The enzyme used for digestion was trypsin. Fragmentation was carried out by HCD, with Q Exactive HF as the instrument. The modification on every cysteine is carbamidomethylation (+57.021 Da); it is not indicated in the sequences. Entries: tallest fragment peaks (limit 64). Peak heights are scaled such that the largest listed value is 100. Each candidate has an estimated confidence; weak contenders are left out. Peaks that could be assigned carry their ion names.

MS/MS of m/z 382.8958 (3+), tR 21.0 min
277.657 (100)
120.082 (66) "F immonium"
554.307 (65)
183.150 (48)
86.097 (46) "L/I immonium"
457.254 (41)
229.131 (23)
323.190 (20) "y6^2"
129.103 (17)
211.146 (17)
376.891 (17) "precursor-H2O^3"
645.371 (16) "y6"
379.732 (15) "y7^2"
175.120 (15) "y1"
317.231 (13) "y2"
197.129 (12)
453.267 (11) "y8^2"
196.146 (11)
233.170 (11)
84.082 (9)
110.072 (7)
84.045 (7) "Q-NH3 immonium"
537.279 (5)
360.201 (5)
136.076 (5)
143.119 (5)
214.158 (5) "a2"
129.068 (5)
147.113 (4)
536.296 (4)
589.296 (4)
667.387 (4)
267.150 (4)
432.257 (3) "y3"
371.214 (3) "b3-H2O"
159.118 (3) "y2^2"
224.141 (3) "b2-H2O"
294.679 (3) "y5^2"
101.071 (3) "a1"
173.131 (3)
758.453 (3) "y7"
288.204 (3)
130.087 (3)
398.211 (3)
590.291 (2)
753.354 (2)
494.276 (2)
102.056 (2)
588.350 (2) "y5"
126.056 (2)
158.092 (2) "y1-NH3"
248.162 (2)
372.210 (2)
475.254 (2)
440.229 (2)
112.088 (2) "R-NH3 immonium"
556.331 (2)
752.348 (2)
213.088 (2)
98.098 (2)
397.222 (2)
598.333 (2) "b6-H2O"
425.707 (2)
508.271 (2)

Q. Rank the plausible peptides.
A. QIFLGGVDK(me)R
Conf.: 90%

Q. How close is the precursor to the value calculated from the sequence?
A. By calculation the m/z is 382.8925, which means an error of +8.6 ppm.